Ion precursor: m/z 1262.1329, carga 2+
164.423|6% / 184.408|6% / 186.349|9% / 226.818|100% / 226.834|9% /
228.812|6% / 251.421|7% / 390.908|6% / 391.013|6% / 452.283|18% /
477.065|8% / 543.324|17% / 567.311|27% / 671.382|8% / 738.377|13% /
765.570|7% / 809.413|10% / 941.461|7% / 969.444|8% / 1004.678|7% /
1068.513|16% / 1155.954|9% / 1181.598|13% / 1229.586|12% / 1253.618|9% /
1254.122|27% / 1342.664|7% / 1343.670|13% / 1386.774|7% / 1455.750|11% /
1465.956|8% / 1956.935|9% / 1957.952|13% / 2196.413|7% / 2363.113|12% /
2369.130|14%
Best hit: [TMTpro]-FDGNAC[Carbamidomethyl]VLLNNNSEQPIGTR
Chance of being right: 50%
Next best: [TMTpro]-FDGNAC[Carbamidomethyl]VILNNNSEQPIGTR, 50%
Observed mass: 2522.251 Da
Fragment matches, taking the likeliest candidate: 452.283 b1 | 543.324 y5 | 567.311 b2 | 671.382 y6 | 738.377 b4 | 809.413 b5 | 941.461 y17-18^2 | 969.444 b6 | 1068.513 b7 | 1181.598 b8 | 1229.586 y11 | 1253.618 p-17^2 | 1342.664 y12 | 1455.750 y13 | 1956.935 y18 | 1957.952 y18 iso1

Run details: Enzymatic digestion was performed using trypsin. Spectra from Orbitrap Fusion Lumos.